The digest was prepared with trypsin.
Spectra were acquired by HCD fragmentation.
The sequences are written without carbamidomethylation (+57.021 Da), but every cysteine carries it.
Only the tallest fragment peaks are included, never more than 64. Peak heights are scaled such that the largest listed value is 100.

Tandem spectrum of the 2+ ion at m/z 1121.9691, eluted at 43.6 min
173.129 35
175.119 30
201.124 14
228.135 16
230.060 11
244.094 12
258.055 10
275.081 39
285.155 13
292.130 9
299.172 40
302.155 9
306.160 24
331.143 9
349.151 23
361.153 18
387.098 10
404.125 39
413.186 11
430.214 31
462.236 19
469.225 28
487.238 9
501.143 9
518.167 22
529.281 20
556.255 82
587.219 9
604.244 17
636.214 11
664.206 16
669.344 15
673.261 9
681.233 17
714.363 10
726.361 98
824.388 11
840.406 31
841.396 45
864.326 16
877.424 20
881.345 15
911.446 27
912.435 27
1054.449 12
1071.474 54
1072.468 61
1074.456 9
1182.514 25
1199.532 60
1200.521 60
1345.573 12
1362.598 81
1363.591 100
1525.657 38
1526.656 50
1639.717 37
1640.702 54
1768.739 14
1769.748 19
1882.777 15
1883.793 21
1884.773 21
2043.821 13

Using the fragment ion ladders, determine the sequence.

The precursor has m/z 1121.9691 and charge 2+, which gives a neutral mass of 2241.924 Da.

y series read C-terminus first; origin at water plus a proton (19.018):
y1 175.119: +156.101 = R
y2 306.160: +131.041 = M
y3 469.225: +163.065 = Y
y4 556.255: +87.030 = S
y5 669.344: +113.089 = L/I
y6 726.361: +57.017 = G
y7 840.406: +114.045 = N
y8 911.446: +71.040 = A
y9 1071.474: +160.028 = C(+57.02)
y10 1199.532: +128.058 = Q
y11 1362.598: +163.066 = Y
y12 1525.657: +163.059 = Y
y13 1639.717: +114.060 = N
Spacing between the final y ion and MH+: 603.21 = an unassigned stretch

b-ion series, N-terminus onward, starting at 1.007 (a proton):
b2 201.124: +200.117 = tentatively L/I + S, or T + V, order unknown
b3 361.153: +160.029 = C(+57.02)
b5 604.244: +243.091 = tentatively D + Q, or E + N, or G + W, order unknown
b7 881.345: +277.101 = tentatively N + Y, order unknown

So far the sequence reads (200.117 Da)C(243.091 Da)NYYQCANGLSYMR, with masses in place of the unread parts. L stands for leucine or isoleucine, which have the same mass.

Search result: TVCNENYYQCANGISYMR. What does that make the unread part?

TV weighs 200.116, for the gap of 200.117.
NE weighs 243.086, for the gap of 243.091.
Peptide mass: 2241.924 Da (calculated).

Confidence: 99%
Peaks accounted for: y1 = 175.12, y2 = 306.16, y3 = 469.23, y4 = 556.26, y5 = 669.34, y6 = 726.36, y7 = 840.41, y8 = 911.45, y9 = 1071.47, y10 = 1199.53, y11 = 1362.60, y12 = 1525.66, y13 = 1639.72, y14 = 1768.74, y15 = 1882.78, b2 = 201.12, b3 = 361.15, b5 = 604.24, b7 = 881.35, y9-NH3 = 1054.45, y10-NH3 = 1182.51, y11-NH3 = 1345.57, b5-NH3 = 587.22, b7-NH3 = 864.33, a2 = 173.13, int. NE = 244.09, int. CN = 275.08, int. NGI = 285.16, int. YQ = 292.13, int. CNE = 404.13, int. CNEN = 518.17, y9+i = 1072.47, y11+i = 1363.59, y12+i = 1526.66, y14+i = 1769.75, y15+i = 1883.79